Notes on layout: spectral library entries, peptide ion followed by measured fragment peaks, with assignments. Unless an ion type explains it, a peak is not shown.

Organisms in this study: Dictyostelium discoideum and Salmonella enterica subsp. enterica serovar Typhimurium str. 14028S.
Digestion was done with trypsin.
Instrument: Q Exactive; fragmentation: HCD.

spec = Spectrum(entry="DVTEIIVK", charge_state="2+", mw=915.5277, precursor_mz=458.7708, mz=[129.102,130.086,147.112,173.127,185.164,187.107,199.179,201.122,203.101,213.086,213.158,215.101,227.174,228.169,231.096,246.180,298.139,316.148,343.205,344.180,356.215,359.264,427.178,443.247,449.765,472.347,540.262,583.379,601.389,702.435], abundance=[8,6,12,1,3,100,2,2,3,1,2,12,3,2,14,12,1,1,2,22,2,7,2,3,2,8,1,1,5,35], ion=["y1-H2O","y1-NH3","y1","internal-VT-CO","internal-IV-CO","a2","internal-II-CO","internal-VT","internal-TE-CO","internal-TE-H2O","internal-IV","b2","internal-II","y2-H2O","internal-TE","y2","b3-H2O","b3","y6-NH3^2","internal-TEI","internal-EII","y3","b4-H2O","internal-VTEI","precursor-H2O^2","y4","b5-H2O","y5-H2O","y5","y6"])
Match confidence: 99%

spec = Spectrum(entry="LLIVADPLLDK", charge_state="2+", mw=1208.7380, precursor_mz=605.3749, mz=[129.102,147.112,183.149,185.164,199.180,211.143,213.159,227.174,262.140,326.169,340.256,375.224,439.255,585.359,700.386,771.419,870.491,983.584], abundance=[8,9,5,16,100,7,7,91,5,4,7,5,16,80,6,39,37,34], ion=["y1-H2O","y1","internal-PL-CO","internal-IV-CO","a2","internal-PL","internal-IV","b2","y2","internal-DPL","b3","y3","internal-DPLL","y5","y6","y7","y8","y9"])
Match confidence: 99%

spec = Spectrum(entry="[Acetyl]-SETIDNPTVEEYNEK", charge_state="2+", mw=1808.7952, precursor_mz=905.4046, mz=[102.055,129.102,130.050,136.075,147.113,187.144,215.138,241.081,258.144,259.092,276.155,330.164,332.145,342.128,360.138,390.196,427.217,455.212,459.204,473.223,553.260,554.761,570.239,664.289,682.303,793.335,794.326,811.344,910.409,1011.454,1090.495,1108.512,1222.549,1320.546,1337.586], abundance=[4,9,12,3,7,12,3,33,4,12,4,13,10,100,58,16,10,46,3,13,21,3,7,4,18,3,2,31,14,10,9,70,15,4,33], ion=["a1","y1-H2O","b1","immonium Y","y1","internal-TI-CO","internal-TI","b2-H2O","y2-H2O","b2","y2","internal-TID","a3","b3-H2O","b3","y3","internal-PTVE","b4-H2O","internal-ETID","b4","y4","y9^2","b5-H2O","y5-H2O","y5","y6-H2O","y6-NH3","y6","y7","y8","y9-H2O","y9","y10","y11-NH3","y11"])
Match confidence: 99%